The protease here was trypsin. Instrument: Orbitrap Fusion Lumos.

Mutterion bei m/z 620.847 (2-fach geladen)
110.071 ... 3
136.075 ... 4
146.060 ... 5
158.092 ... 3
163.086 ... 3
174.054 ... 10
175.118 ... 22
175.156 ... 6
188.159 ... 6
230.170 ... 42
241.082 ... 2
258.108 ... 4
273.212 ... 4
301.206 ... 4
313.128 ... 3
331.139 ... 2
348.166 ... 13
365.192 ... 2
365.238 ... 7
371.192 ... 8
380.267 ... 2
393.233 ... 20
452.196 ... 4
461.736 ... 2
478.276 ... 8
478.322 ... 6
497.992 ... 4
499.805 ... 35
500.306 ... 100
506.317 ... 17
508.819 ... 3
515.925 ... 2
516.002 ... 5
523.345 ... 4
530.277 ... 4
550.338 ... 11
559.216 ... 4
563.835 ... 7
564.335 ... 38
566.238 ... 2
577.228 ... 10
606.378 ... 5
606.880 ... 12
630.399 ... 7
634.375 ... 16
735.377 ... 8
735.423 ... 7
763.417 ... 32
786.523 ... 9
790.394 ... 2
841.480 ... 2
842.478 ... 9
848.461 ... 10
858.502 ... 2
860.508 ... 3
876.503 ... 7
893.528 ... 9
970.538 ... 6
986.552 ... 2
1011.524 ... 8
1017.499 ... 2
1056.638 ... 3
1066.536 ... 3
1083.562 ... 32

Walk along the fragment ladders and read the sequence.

The precursor sits at m/z 620.847 with charge 2+, so the neutral mass is 1239.679 Da.

y ladder (C-terminus first), start = water + proton (19.018):
y1 175.118: +156.100 = R
y2 365.192: +190.074 = W(+3.99)
y3 478.276: +113.084 = L/I
y5 735.377: +257.101 = perhaps A + W, or C(+57.02) + P, or E + Q (order unknown)
y6 848.461: +113.084 = L/I
Whole peptide (MH+) minus the last y ion: 392.23 = Y with the terminal +229.16

b-ion ladder, read starting at the N-terminus, from a single proton (1.007):
b1 393.233: +392.226 = Y with the terminal +229.16
b2 506.317: +113.084 = L/I
b3 634.375: +128.058 = Q
b4 763.417: +129.042 = E
b5 876.503: +113.086 = L/I
Remaining mass between the last b ion and MH+ - H2O: 346.17 = a stretch that the mass alone does not identify

Calculated mass 1239.681 Da; matched peptide [TMT6plex]-YIQELW[Trp->Kynurenin]R. These steps cannot tell L from I.

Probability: 90%
Fragment annotation: Y immonium at 136.075 | y1-NH3+ at 158.092 | y1+ at 175.118 | whole tag at 230.170 | y2-NH3+ at 348.166 | y2+ at 365.192 | a1+ at 365.238 | internal IQE at 371.192 | b1+ at 393.233 | y3+ at 478.276 | a2+ at 478.322 | b2+ at 506.317 | a3+ at 606.378 | b3+ at 634.375 | y5+ at 735.377 | a4+ at 735.423 | b4+ at 763.417 | y6+ at 848.461 | b5+ at 876.503